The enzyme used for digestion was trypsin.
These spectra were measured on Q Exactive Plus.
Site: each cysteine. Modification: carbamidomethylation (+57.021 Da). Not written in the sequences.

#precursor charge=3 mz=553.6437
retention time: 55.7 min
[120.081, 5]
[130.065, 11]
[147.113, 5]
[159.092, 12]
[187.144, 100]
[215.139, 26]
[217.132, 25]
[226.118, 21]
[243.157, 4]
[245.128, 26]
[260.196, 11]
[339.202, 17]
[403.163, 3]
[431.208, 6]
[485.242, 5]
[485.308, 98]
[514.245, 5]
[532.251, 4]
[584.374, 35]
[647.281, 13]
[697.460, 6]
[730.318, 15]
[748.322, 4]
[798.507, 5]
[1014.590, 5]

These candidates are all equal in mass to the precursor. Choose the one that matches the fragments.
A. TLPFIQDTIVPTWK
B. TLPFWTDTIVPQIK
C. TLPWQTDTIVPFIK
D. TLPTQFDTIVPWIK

(B)

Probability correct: 99%
Ions assigned: 120.081 = imm F, 147.113 = y1, 159.092 = imm W, 187.144 = a2, 215.139 = b2, 217.132 = internal-PF-CO, 226.118 = internal-PQ, 243.157 = y4^2, 245.128 = internal-PF, 260.196 = y2, 339.202 = internal-PQI, 403.163 = internal-WTD, 431.208 = internal-PFW, 485.308 = y4, 532.251 = internal-PFWT, 584.374 = y5, 647.281 = internal-PFWTD, 697.460 = y6, 798.507 = y7, 1014.590 = y9